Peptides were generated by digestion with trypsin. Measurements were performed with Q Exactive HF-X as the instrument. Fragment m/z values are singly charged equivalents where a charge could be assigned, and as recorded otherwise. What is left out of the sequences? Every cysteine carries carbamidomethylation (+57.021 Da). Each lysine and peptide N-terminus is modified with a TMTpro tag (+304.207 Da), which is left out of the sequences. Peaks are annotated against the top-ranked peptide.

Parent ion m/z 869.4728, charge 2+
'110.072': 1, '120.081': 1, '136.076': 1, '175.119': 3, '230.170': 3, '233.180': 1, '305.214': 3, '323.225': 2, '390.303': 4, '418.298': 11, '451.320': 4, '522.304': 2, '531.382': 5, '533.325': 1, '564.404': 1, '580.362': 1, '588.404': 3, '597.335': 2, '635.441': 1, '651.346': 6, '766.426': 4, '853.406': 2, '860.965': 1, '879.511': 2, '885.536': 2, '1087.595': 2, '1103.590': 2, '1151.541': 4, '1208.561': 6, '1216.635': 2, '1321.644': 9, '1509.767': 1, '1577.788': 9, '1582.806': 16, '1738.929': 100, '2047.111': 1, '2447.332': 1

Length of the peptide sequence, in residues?
13 residues in total.

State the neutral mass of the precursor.
In daltons, 1736.931, from (m/z − 1.00728) × 2.

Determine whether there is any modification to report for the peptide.
No modifications to list.

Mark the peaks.
120.081: imm F
175.119: y1
305.214: tag ion
390.303: a1
418.298: b1
522.304: y4
531.382: b2
588.404: b3
651.346: y5
853.406: y7
860.965: parent-NH3 2+
885.536: b6
1087.595: b8
1216.635: b9

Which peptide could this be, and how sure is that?
ILGPAESDEFLSR
Match confidence: very strong, 99%

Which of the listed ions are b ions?
b1, b2, b3, b6, b8 and b9.